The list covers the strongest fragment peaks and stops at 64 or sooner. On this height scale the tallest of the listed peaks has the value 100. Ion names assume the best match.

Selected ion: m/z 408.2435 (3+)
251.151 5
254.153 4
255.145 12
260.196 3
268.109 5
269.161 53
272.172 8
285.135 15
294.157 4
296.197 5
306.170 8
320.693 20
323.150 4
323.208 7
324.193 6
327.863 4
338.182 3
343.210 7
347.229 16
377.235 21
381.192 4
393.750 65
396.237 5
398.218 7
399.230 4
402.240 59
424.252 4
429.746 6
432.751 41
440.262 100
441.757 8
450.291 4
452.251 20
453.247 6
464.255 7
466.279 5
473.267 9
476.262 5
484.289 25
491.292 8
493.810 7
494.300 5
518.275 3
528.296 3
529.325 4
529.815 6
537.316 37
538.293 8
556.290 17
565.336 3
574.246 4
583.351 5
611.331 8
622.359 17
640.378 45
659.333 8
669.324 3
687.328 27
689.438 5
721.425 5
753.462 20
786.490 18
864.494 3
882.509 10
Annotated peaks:
260.196,y2+
347.229,y3+
484.289,y4+
320.693,y6++
753.462,y7+
377.235,y7++
882.509,y8+
441.757,y8++
491.292,y9++
327.863,y9+++
583.351,b5+
640.378,b6+
466.279,y4-H2O+
864.494,y8-H2O+
432.751,y8-H2O++
323.208,b3-H2O+
324.193,b3-NH3+
452.251,b4-H2O+
565.336,b5-H2O+
622.359,b6-H2O+
721.425,b7-H2O+
429.746,b8-H2O++
473.267,b9-H2O++
402.240,precursor-H2O+++
294.157,GVH internal
338.182,HSL internal
381.192,GVHS internal
Candidates:
#1 QLVEIGVHSLK, confident
Calculated monoisotopic mass: 1221.7081 Da; Precursor mass error: +0.4 ppm; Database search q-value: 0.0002; Species: Myxococcus xanthus; Termini: one end was not made by the enzyme; Order not shown by the fragments: Q1-L2, L10-K11

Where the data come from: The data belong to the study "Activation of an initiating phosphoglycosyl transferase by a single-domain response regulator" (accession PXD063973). Taxonomy: Myxococcus xanthus DK 1622. The peptides come from proteins digested with trypsin. Mass spectrometer Orbitrap Exploris 480, fragmentation HCD.